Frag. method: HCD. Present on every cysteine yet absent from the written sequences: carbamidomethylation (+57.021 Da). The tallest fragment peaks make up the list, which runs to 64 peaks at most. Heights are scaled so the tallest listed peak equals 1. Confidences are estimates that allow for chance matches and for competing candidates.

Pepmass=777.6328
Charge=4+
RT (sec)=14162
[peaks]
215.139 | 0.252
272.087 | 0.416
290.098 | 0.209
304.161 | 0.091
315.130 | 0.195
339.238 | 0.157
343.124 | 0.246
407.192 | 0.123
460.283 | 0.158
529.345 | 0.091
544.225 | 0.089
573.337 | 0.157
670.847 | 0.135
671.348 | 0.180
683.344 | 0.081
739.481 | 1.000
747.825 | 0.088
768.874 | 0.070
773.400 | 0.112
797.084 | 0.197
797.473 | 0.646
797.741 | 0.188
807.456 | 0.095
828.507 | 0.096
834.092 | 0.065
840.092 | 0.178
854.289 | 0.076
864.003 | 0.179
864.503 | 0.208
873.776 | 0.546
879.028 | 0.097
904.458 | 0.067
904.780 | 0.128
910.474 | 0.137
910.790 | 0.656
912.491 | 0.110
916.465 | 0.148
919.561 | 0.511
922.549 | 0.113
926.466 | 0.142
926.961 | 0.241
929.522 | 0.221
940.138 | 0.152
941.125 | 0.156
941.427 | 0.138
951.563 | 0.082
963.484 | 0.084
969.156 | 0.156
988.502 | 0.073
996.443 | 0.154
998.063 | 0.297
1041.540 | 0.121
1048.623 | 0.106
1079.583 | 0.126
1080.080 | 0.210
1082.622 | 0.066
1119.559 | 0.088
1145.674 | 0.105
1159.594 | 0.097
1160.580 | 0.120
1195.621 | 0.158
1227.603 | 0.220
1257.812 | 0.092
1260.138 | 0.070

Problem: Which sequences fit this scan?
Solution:
#1 SDSAQTEACYHMLSRPQPPPDPLLLQR, 99%

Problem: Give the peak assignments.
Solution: 529.345 (y4), 739.481 (y6), 951.563 (y8), 1048.623 (y9), 1145.674 (y10), 573.337 (y10^2), 807.456 (y14^2), 864.003 (y15^2), 929.522 (y16^2), 998.063 (y17^2), 1079.583 (y18^2), 1159.594 (y19^2), 773.400 (y19^3), 797.084 (y20^3), 840.092 (y21^3), 873.776 (y22^3), 916.465 (y23^3), 940.138 (y24^3), 969.156 (y25^3), 290.098 (b3), 272.087 (b3-H2O), 343.124 (b4-H2O), 407.192 (internal PPPD), 864.503 (y15^2 M+1), 1080.080 (y18^2 M+1)

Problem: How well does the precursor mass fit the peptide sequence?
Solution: By calculation the m/z is 777.6314, which means an error of +1.8 ppm.

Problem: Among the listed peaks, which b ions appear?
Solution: b3.